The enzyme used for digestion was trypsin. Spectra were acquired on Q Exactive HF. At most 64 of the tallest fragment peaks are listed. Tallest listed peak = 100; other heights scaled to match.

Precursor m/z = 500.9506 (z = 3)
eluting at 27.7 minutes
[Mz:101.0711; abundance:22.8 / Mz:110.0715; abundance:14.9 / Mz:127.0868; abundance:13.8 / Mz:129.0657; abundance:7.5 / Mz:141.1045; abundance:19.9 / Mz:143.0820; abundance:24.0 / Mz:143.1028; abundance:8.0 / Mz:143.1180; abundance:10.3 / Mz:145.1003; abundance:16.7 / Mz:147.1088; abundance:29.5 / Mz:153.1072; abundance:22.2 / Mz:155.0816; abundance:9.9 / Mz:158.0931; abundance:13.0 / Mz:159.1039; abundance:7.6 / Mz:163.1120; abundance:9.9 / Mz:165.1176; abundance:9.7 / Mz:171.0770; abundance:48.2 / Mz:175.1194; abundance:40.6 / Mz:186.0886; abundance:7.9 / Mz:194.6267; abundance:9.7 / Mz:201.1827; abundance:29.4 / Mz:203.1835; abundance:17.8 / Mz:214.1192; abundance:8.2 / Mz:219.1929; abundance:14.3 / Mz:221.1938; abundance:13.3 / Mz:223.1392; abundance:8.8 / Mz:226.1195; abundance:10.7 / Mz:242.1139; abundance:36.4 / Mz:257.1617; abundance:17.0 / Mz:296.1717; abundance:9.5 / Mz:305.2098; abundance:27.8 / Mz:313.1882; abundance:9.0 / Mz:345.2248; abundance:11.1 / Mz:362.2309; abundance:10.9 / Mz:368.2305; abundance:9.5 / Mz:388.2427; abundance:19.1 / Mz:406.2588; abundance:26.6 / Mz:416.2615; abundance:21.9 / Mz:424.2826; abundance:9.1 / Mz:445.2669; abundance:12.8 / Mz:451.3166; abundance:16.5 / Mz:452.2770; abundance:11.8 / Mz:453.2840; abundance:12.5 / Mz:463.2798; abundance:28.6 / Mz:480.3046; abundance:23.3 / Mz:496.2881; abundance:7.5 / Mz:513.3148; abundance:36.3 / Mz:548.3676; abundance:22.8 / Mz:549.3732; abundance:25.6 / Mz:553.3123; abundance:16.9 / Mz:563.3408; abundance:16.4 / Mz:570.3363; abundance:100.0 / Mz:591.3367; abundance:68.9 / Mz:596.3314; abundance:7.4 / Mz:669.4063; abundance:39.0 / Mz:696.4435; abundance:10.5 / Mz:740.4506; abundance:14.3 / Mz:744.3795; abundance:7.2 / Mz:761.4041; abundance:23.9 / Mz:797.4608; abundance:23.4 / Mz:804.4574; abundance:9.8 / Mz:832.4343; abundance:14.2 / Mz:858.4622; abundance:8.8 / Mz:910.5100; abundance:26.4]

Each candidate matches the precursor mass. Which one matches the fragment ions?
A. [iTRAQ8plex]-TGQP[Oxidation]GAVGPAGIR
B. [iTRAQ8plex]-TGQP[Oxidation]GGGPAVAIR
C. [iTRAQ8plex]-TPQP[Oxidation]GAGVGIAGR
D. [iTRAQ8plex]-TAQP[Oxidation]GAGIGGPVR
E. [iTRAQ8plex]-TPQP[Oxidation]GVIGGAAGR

A

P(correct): 90%
Peak identities: 175.1194 (y1); 345.2248 (y3); 416.2615 (y4); 513.3148 (y5); 257.1617 (y5(2+)); 570.3363 (y6); 669.4063 (y7); 740.4506 (y8); 797.4608 (y9); 910.5100 (y10); 406.2588 (b1); 463.2798 (b2); 591.3367 (b3); 761.4041 (b5); 832.4343 (b6); 158.0931 (y1-NH3); 496.2881 (y5-NH3); 553.3123 (y6-NH3); 445.2669 (b2-H2O); 744.3795 (b5-NH3); 563.3408 (a3); 804.4574 (a6); 127.0868 (int(GP-CO)); 129.0657 (int(GA)); 143.0820 (int(P[Oxidation]G-CO)); 155.0816 (int(GP)); 171.0770 (int(P[Oxidation]G)); 186.0886 (int(GQ)); 214.1192 (int(QP[Oxidation]-CO)); 226.1195 (int(GPA)); 242.1139 (int(QP[Oxidation])); 101.0711 (imm(Q)); 305.2098 (intact tag)